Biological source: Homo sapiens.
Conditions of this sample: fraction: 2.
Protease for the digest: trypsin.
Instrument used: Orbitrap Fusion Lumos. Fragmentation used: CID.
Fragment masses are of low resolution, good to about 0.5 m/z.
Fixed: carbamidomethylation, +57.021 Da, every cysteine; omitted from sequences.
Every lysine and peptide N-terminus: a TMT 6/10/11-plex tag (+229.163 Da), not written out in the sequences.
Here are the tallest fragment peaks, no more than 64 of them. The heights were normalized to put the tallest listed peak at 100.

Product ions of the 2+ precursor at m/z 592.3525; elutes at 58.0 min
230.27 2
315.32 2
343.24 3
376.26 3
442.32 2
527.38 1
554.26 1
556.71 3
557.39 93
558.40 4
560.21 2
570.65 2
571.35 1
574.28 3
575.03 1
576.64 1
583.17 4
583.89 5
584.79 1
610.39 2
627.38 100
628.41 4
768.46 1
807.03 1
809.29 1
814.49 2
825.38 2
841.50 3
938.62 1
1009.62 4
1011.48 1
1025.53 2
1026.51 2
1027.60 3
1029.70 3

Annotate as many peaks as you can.
627.38 y6, 841.50 y8 +VD, 343.24 b1 +I, 442.32 b2 +V, 557.39 b3 +D, 768.46 b5 +PN, 938.62 b7 +GL, 1009.62 b8 +A, 315.32 a1, 558.40 b3 iso1, 628.41 y6 iso1

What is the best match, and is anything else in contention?
IVDPNGLAR
P(correct): 99%
Other candidates: none close

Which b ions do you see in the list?
b1, b2, b3, b5, b7 and b8.

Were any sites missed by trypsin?
The peptide contains none.

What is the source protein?
Transcription factor ETV6 (ETV6, P41212), residues 370 to 378.